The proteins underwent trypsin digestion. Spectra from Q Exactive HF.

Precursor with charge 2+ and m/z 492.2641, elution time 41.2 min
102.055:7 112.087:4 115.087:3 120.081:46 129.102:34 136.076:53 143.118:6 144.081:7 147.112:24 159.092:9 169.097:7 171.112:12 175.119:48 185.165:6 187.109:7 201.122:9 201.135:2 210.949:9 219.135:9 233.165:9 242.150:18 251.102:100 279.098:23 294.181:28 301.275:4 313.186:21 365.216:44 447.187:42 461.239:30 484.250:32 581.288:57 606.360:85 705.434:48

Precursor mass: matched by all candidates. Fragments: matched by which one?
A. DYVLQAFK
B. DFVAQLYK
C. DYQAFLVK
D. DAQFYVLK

Candidate A, DYVLQAFK.

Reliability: 99%
Peak annotations:
120.081 → imm F
129.102 → y1-H2O
136.076 → imm Y
147.112 → y1
242.150 → int(LQ)
251.102 → a2
279.098 → b2
294.181 → y2
313.186 → int(LQA)
365.216 → y3
606.360 → y5
705.434 → y6